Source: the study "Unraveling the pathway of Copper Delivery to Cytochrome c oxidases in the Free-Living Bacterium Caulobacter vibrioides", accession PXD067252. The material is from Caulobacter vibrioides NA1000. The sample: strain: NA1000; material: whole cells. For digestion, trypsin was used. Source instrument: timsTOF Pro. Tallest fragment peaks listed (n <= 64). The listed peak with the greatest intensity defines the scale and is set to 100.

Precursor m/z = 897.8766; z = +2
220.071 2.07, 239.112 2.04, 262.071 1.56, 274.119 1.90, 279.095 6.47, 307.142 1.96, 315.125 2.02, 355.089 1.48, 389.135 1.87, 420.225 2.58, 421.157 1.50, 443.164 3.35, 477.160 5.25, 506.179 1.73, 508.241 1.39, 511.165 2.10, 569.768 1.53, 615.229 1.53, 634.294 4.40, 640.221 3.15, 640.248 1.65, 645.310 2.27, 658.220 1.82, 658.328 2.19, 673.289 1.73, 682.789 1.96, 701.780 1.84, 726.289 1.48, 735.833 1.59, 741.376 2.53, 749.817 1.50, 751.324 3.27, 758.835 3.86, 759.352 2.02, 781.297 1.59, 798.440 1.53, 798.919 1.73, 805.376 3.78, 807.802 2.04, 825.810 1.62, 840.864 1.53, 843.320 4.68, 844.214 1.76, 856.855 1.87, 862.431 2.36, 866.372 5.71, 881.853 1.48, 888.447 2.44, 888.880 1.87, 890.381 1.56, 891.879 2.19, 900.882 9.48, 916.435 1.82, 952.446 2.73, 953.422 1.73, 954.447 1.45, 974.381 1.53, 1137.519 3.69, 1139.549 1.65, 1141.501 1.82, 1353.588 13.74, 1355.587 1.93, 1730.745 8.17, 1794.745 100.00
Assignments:
b(2)	279.095
y(2)	307.142
y(3)	420.225
b(5)-H2O	640.221
y(5)	658.328
y(12)-H2O++	749.817
y(12)++	758.835
y(6)	805.376
b(7)	843.320
prec-H2O++	888.880
y(7)	952.446
y(9)	1137.519
y(11)	1353.588
prec	1794.745
Potential peptides:
* DYYSEGQFM[+15.9949]THLC[+57.0215]K (confidence 0.99)
Chemical formula: C78H111N19O26S2
Mass error: -0.1 ppm
Bond coverage: 8 of 13
Source protein: Proline iminopeptidase (CCNA_00357, A0A0H3C4C7)
Taxon: Caulobacter vibrioides
Residues the ladder does not order: D1-Y2, S4-E5, G6-Q7, T10-H11, C13-K14